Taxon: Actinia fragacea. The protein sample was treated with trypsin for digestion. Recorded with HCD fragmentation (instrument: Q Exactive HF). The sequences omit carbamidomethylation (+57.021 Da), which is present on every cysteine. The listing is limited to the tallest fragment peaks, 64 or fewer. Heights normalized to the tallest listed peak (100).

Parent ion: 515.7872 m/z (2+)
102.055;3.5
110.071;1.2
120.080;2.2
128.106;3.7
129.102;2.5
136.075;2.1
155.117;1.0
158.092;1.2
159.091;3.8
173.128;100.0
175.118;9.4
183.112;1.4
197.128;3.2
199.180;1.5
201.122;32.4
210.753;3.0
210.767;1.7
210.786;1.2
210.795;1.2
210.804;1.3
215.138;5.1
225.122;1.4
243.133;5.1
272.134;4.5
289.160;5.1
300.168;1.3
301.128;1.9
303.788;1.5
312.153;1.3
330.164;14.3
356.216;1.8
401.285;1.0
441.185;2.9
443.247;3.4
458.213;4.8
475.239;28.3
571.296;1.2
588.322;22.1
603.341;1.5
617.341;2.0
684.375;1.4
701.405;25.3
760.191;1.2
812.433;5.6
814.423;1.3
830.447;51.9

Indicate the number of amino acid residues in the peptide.
Length: 8 residues.

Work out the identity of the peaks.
{"175.12": "y1", "289.16": "y2", "475.24": "y3", "588.32": "y4", "701.41": "y5", "830.45": "y6", "201.12": "b2", "330.16": "b3", "443.25": "b4", "158.09": "y1-NH3", "272.13": "y2-NH3", "458.21": "y3-NH3", "571.30": "y4-NH3", "684.38": "y5-NH3", "812.43": "y6-H2O", "183.11": "b2-H2O", "312.15": "b3-H2O", "173.13": "a2", "215.14": "internal IE-CO", "225.12": "internal IE-H2O", "243.13": "internal IE", "300.17": "internal IW", "301.13": "internal WN", "356.22": "internal IEL", "102.06": "immonium E", "159.09": "immonium W"}

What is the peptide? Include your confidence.
SIELIWNR 0.99

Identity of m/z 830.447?
Peak at m/z 830.447, assigned y6: the last 6 residues (ELIWNR), charge 1+.